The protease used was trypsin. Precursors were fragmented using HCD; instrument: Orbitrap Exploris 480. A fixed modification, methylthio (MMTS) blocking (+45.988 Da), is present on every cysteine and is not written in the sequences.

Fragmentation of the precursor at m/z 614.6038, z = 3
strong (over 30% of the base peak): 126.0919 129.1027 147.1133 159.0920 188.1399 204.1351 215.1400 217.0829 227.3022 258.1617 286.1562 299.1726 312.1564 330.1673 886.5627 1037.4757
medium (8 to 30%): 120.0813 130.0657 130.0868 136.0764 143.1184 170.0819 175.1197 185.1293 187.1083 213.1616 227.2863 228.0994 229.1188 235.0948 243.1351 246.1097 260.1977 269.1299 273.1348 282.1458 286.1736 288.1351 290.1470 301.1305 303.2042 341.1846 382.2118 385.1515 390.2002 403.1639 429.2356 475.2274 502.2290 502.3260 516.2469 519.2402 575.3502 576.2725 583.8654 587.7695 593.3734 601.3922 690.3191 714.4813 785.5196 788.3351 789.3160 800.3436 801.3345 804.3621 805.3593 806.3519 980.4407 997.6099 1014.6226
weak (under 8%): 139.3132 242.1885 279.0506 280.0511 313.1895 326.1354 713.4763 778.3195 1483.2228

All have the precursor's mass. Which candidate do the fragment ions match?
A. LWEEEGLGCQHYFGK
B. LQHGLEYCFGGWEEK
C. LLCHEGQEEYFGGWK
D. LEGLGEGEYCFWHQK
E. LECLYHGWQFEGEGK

(E)
Matching b and y ions: 3 for A, 1 for B, 1 for C, 3 for D and 8 for E.

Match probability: 0.99
Peak labels: 147.1133 y1, 204.1351 y2, 390.2002 y4, 519.2402 y5, 1037.4757 y9, 587.7695 y10^2, 800.3436 y13^2, 243.1351 b2, 129.1027 y1-H2O, 130.0868 y1-NH3, 187.1083 y2-NH3, 215.1400 a2, 120.0813 immonium F, 136.0764 immonium Y, 159.0920 immonium W